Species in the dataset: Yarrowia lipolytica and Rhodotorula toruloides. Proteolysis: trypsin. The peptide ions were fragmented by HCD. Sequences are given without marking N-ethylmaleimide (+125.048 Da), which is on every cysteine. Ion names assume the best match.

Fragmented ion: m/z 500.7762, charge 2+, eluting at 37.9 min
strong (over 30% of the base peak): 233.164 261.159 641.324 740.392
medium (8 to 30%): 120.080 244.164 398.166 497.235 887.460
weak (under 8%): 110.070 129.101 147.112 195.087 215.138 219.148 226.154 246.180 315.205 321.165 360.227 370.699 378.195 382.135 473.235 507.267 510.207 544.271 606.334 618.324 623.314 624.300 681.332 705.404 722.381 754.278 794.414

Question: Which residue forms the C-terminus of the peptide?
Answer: Lysine [K].

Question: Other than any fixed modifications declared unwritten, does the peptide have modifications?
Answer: No, nothing to report.

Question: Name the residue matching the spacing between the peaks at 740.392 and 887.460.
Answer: Measured gap 147.068 versus residue mass 147.068: a match to phenylalanine (F).

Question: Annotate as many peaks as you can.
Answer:
| m/z | ion |
|---|---|
| 147.112 | y1 +K |
| 244.164 | y2 +P |
| 473.235 | y4 +ND |
| 544.271 | y5 +A |
| 641.324 | y6 +P |
| 321.165 | y6++ |
| 740.392 | y7 +V |
| 370.699 | y7++ |
| 887.460 | y8 +F |
| 261.159 | b2 +IF |
| 360.227 | b3 +V |
| 129.101 | y1-H2O |
| 226.154 | y2-H2O |
| 623.314 | y6-H2O |
| 624.300 | y6-NH3 |
| 722.381 | y7-H2O |
| 233.164 | a2 |
| 398.166 | internal-PAND |
| 120.080 | immonium F |

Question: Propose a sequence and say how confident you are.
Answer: IFVPANDPK (secure, 99%)

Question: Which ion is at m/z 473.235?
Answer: Assignment for m/z 473.235: y4, i.e. the last 4 residues (NDPK), charge 1+.

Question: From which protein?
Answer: Protein disulfide-isomerase (FGENESH: predicted gene_13.52, A0A0K3CT26, Rhodotorula toruloides), residues 301 to 309 (other genes whose proteins hold it: 3).

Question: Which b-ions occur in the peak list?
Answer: b2 and b3.

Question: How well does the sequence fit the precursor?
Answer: -1.1 ppm, based on a calculated m/z of 500.7767.